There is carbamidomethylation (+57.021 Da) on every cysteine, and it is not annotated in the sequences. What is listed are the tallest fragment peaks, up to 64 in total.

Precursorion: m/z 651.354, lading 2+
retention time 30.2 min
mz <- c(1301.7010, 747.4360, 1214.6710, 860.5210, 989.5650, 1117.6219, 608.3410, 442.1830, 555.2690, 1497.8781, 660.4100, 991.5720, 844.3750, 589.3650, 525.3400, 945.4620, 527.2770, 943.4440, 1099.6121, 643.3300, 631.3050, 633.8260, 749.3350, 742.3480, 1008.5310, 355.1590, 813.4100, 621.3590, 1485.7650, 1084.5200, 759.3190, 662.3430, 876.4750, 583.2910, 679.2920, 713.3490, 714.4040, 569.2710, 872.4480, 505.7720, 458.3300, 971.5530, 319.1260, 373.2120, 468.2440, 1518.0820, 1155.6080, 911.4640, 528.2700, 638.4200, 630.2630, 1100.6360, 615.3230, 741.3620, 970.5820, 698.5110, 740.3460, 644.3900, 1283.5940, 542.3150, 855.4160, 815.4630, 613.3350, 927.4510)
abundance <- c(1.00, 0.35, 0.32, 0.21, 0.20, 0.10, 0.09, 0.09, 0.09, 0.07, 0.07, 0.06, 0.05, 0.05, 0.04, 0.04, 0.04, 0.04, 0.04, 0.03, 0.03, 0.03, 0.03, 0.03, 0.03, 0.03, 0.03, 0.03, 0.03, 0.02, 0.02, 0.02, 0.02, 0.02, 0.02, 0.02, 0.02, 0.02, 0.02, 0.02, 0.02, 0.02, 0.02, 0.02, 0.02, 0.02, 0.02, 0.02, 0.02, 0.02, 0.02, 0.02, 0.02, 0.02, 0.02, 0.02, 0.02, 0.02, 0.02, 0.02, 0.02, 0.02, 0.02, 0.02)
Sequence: SPQEISAMVLVK
Reliability: 99%
Modified residues: none
Theoretical neutral mass: 1300.7061 Da
Source protein: non-chaperonin molecular chaperone ATPase (PDIGIT_LOCUS2044, A0A9W4U319)
Position in protein: 118-129
Taxon: Periconia digitata
Residues whose order the peaks leave open: L10-V11
Peaks accounted for: 355.16 [internal PQE], 442.18 [b(4)], 458.33 [y(4)], 468.24 [internal PQEI], 527.28 [a(5)], 555.27 [b(5)], 589.37 [y(5)], 660.41 [y(6)], 713.35 [b(7)], 747.44 [y(7)], 844.38 [b(8)], 860.52 [y(8)], 943.44 [b(9)], 971.55 [y(9)-H2O], 989.57 [y(9)], 1099.61 [y(10)-H2O], 1117.62 [y(10)], 1155.61 [b(11)], 1214.67 [y(11)], 1301.70 [precursor]

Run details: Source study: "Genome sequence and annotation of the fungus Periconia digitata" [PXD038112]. Source species: Periconia digitata. Recorded for this sample: strain: Y3 (CNCM I-4278); material: mycelium. Proteins were proteolysed with trypsin. MS/MS acquired on timsTOF Pro.